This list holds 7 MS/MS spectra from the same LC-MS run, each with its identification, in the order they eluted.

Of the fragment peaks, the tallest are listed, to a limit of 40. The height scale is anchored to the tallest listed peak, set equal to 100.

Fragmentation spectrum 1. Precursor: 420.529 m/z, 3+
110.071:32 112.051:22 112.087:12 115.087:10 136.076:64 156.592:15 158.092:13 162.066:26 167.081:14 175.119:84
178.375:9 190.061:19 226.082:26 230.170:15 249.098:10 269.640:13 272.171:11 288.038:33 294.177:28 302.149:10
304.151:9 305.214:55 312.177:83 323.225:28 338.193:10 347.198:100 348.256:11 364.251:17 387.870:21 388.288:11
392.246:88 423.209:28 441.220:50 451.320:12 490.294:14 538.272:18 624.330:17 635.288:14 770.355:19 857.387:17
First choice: (tmtpro)-SYS(ph)PEHR
Confidence in the match: 0.99
Interpreted peaks:
m/z 110.071: H immonium
m/z 112.087: R-NH3 immonium
m/z 136.076: Y immonium
m/z 156.592: y2++
m/z 158.092: y1-NH3
m/z 175.119: y1
m/z 269.640: y4++
m/z 304.151: y5-H3PO4++
m/z 305.214: intact tag
m/z 312.177: y2
m/z 364.251: a1
m/z 387.870: precursor-H3PO4+++
m/z 392.246: b1
m/z 423.209: y3-H2O
m/z 441.220: y3
m/z 538.272: y4
m/z 624.330: b3-H3PO4
m/z 770.355: y6-H3PO4

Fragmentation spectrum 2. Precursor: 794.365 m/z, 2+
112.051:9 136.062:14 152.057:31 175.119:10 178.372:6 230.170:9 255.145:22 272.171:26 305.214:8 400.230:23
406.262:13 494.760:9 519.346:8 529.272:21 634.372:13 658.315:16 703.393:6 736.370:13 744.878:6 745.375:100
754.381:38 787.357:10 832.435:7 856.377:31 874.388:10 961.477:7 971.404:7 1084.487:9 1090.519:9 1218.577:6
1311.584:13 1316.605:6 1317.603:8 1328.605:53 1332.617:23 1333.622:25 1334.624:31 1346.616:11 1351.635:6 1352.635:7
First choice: (tmtpro)-TLDS(ph)EEEQPR
Confidence in the match: 0.99
Interpreted peaks:
m/z 175.119: y1
m/z 255.145: y2-NH3
m/z 272.171: y2
m/z 305.214: intact tag
m/z 400.230: y3
m/z 406.262: b1
m/z 519.346: b2
m/z 529.272: y4
m/z 634.372: b3
m/z 658.315: y5
m/z 703.393: b4-H3PO4
m/z 745.375: precursor-H3PO4++
m/z 787.357: y6
m/z 832.435: b5-H3PO4
m/z 856.377: y7-H3PO4
m/z 961.477: b6-H3PO4
m/z 971.404: y8-H3PO4
m/z 1084.487: y9-H3PO4
m/z 1090.519: b7-H3PO4
m/z 1218.577: b8-H3PO4

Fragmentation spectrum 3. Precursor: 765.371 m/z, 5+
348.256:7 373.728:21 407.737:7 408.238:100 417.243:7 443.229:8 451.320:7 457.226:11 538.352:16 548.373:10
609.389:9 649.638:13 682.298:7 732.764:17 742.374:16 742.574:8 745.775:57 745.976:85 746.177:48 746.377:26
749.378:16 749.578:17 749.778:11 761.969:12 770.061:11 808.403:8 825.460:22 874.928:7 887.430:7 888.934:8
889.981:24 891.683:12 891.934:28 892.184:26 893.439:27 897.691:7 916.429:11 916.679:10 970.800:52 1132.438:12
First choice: (tmtpro)-GLRDS(ph)PSSSEDREEDEPSSRPVTSQTASK(tmtpro)
Confidence in the match: 0.85
Interpreted peaks:
m/z 373.728: b4++
m/z 408.238: b5-H3PO4++
m/z 451.320: y1
m/z 457.226: b5++
m/z 538.352: y2
m/z 609.389: y3
m/z 682.298: b15+++
m/z 745.775: precursor-H3PO4^5
m/z 745.976: precursor-H3PO4^5 isotope
m/z 746.177: precursor-H3PO4^5 2nd isotope
m/z 746.377: precursor-H3PO4^5 3rd isotope
m/z 761.969: precursor-NH3^5
m/z 770.061: y18+++
m/z 808.403: y19+++
m/z 825.460: y13++
m/z 889.981: y14++
m/z 970.800: y24+++

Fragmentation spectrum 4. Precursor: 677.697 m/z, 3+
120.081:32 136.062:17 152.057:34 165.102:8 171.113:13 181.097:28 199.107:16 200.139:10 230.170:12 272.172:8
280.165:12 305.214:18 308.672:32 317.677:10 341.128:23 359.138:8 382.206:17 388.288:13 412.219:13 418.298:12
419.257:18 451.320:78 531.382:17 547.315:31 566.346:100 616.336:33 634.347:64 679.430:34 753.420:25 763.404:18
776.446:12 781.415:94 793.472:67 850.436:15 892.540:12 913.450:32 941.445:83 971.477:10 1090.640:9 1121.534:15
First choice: (tmtpro)-NQSFC(cam)PTVNLDK(tmtpro)
Confidence in the match: 0.99
Interpreted peaks:
m/z 120.081: F immonium
m/z 171.113: internal-PT-CO
m/z 181.097: internal-PT-H2O
m/z 199.107: internal-PT
m/z 305.214: intact tag
m/z 341.128: internal-C(cam)PT-H2O
m/z 359.138: internal-C(cam)PT
m/z 412.219: internal-PTVN
m/z 419.257: b1
m/z 451.320: y1
m/z 547.315: b2
m/z 566.346: y2
m/z 616.336: b3-H2O
m/z 634.347: b3
m/z 679.430: y3
m/z 753.420: a4
m/z 763.404: b4-H2O
m/z 776.446: y4-NH3
m/z 781.415: b4
m/z 793.472: y4
m/z 892.540: y5
m/z 913.450: a5
m/z 941.445: b5
m/z 1090.640: y7
m/z 1121.534: b7-H2O

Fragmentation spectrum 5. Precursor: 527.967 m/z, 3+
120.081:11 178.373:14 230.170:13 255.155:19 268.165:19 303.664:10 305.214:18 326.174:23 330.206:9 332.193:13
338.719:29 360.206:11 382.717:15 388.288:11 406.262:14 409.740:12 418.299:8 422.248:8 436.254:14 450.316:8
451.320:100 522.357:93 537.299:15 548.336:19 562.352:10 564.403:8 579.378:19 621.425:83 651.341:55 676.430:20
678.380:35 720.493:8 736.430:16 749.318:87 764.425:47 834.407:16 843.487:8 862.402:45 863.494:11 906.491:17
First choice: (tmtpro)-S(ph)YNLVVAK(tmtpro)
Confidence in the match: 0.99
Interpreted peaks:
m/z 305.214: intact tag
m/z 451.320: y1
m/z 522.357: y2
m/z 537.299: b2-H3PO4
m/z 621.425: y3
m/z 651.341: b3-H3PO4
m/z 720.493: y4
m/z 749.318: b3
m/z 764.425: b4-H3PO4
m/z 834.407: a4
m/z 862.402: b4
m/z 863.494: b5-H3PO4

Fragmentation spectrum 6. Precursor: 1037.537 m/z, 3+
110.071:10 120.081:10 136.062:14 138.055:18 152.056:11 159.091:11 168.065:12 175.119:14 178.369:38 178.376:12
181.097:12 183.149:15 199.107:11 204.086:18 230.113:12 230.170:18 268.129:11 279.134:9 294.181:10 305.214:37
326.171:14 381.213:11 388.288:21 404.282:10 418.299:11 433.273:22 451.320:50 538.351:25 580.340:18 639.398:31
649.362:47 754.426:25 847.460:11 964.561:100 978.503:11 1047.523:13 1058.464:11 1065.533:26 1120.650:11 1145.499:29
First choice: (tmtpro)-QFS(ph)PTMSPTLSSITQGVPLDTSK(tmtpro)
Confidence in the match: 0.98
Interpreted peaks:
m/z 120.081: F immonium
m/z 181.097: internal-PT-H2O
m/z 199.107: internal-PT
m/z 230.113: internal-TQ
m/z 305.214: intact tag
m/z 326.171: internal-PLD
m/z 433.273: b1
m/z 451.320: y1
m/z 538.351: y2
m/z 580.340: b2
m/z 639.398: y3
m/z 649.362: b3-H3PO4
m/z 754.426: y4
m/z 847.460: b5-H3PO4
m/z 964.561: y6
m/z 978.503: b6-H3PO4
m/z 1058.464: b6-H2O
m/z 1065.533: b7-H3PO4
m/z 1120.650: y8
m/z 1145.499: b7-H2O

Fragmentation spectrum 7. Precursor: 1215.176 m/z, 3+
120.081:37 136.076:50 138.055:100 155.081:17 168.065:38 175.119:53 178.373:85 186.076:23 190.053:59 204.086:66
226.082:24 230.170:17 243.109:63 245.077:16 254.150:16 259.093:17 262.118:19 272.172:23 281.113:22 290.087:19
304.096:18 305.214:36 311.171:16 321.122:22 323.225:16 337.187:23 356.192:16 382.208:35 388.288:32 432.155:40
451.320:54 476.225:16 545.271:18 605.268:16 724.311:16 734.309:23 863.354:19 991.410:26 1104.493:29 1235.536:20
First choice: (ac)-M(ox)NQIEPGVQYNYVYDEDEYMIQEEEWDR
Confidence in the match: 0.90
Interpreted peaks:
m/z 136.076: Y immonium
m/z 175.119: y1
m/z 190.053: b1
m/z 254.150: internal-PGV
m/z 304.096: b2
m/z 356.192: internal-NQI
m/z 382.208: internal-PGVQ
m/z 432.155: b3
m/z 476.225: y3
m/z 545.271: internal-PGVQY
m/z 605.268: y4
m/z 734.309: y5
m/z 863.354: y6
m/z 991.410: y7
m/z 1104.493: y8
m/z 1235.536: y9

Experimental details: The sample originates from Mus musculus. Mouse pancreas tissue from a KRAS G12D PanIN model was analysed to study the role of BCKDK and BCKDH complex loss in pancreatic neoplasia. Phosphopeptides were enriched and quantified with TMT 16-plex labelling. Sample conditions: material: pancreas tissue; extract: phosphopeptide enrichment (Fe-NTA). Digest: trypsin. Precursors were fragmented using HCD; instrument: Orbitrap Fusion Lumos.